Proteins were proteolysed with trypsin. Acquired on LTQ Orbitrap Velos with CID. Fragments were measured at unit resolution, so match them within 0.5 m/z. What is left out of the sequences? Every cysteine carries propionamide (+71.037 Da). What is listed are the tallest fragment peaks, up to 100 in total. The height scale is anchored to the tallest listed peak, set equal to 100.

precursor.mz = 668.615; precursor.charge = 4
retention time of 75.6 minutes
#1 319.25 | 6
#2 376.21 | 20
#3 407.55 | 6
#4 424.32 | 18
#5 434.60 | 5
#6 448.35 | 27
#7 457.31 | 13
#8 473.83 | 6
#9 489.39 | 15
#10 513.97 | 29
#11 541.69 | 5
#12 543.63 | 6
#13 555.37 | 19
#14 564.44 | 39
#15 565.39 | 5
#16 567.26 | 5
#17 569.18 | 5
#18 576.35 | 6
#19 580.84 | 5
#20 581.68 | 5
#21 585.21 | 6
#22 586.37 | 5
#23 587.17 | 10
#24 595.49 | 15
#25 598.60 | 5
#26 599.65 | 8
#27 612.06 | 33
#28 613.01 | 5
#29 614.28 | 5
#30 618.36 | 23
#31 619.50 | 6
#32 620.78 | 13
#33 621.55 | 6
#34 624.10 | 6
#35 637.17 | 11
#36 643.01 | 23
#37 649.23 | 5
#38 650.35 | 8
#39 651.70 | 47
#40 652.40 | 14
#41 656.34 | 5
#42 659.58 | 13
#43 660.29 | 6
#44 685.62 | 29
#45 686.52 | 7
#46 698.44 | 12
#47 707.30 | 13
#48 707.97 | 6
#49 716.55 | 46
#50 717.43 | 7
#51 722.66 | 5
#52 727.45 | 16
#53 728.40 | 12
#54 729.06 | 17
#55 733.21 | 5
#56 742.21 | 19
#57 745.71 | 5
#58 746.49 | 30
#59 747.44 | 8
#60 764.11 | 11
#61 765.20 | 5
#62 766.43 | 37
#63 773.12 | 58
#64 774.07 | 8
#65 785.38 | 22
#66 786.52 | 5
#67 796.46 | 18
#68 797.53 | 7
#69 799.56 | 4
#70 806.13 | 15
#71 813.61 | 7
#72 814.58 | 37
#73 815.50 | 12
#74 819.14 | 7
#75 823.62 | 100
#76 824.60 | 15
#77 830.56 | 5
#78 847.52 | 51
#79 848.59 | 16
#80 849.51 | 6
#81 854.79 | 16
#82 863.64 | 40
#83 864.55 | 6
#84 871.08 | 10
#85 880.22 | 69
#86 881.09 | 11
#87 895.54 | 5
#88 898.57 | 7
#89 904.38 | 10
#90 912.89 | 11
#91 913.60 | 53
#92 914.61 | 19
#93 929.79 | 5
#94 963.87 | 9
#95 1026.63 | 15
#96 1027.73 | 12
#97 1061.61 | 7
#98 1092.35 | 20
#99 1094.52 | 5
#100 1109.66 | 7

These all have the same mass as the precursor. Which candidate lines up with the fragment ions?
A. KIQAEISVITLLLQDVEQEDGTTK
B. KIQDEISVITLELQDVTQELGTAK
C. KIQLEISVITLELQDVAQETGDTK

B. Matched b and y ions by option: 2 for A, 34 for B and 9 for C.

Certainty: secure
Interpreted peaks:
319.25	y3
376.21	y4
489.39	y5
618.36	y6
746.49	y7
847.52	y8
424.32	y8^2+
473.83	y9^2+
1061.61	y10
595.49	y11^2+
651.70	y12^2+
716.55	y13^2+
773.12	y14^2+
823.62	y15^2+
880.22	y16^2+
727.45	b6
814.58	b7
913.60	b8
1026.63	b9
513.97	b9^2+
564.44	b10^2+
685.62	b12^2+
742.21	b13^2+
806.13	b14^2+
863.64	b15^2+
963.87	b17^2+
1092.35	b19^2+
796.46	b7-H2O
895.54	b8-H2O
1109.66	b10-H2O
457.31	b8^2+ or a4
619.50	y6 isotope
747.44	y7 isotope
797.53	b7-H2O isotope
815.50	b7 isotope
848.59	y8 isotope
914.61	b8 isotope